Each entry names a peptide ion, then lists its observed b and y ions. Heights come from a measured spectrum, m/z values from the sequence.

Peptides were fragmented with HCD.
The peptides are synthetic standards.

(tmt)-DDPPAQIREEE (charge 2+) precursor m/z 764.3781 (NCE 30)
> (345.1971,700) b1
> (460.2241,10000) b2
> (557.2769,200) b3
> (561.8089,300) b8^2
> (626.3302,100) b9^2
> (690.8515,500) b10^2
> (725.3668,100) b5
> (853.4253,300) b6
> (966.5094,100) b7
> (971.4792,100) y8
> (1068.5320,6299) y9
> (1183.5590,200) y10

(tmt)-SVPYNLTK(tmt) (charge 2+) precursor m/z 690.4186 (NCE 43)
> (317.2022,10000) b1
> (376.2757,2600) y1
> (416.2707,4700) b2
> (477.3234,2500) y2
> (513.3234,100) b3
> (590.4075,1100) y3
> (676.3867,600) b4
> (704.4504,1300) y4
> (790.4297,1100) b5
> (867.5137,700) y5
> (903.5137,300) b6
> (964.5665,2700) y6
> (1063.6349,200) y7

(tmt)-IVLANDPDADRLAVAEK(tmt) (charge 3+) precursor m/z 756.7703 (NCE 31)
> (343.2543,600) b1
> (376.2757,400) y1
> (442.3227,500) b2
> (508.3267,800) y7^2
> (555.4067,400) b3
> (576.3555,200) y3
> (601.3588,2000) y9^2
> (626.4438,300) b4
> (705.3829,200) b11^2
> (707.3986,10000) y11^2
> (746.4610,200) y5
> (821.9335,200) y13^2
> (855.5137,3999) b6
> (857.4521,300) y14^2
> (859.5450,200) y6
> (913.9941,500) y15^2
> (947.0176,200) b16^2
> (963.5283,900) y16^2
> (1067.5934,500) b8
> (1253.6575,200) b10

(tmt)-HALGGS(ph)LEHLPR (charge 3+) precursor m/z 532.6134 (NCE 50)
> (175.1190,10000) y1
> (184.1182,1200) b1^2
> (219.6367,300) b2^2
> (261.6610,800) y4^2
> (272.1717,6099) y2
> (276.1788,200) b3^2
> (304.6895,300) b4^2
> (367.2291,8901) b1
> (385.2558,2200) y3
> (438.2662,7002) b2
> (522.3147,2100) y4
> (551.3503,1801) b3
> (608.3718,1100) b4
> (651.3573,900) y5
> (665.3932,400) b5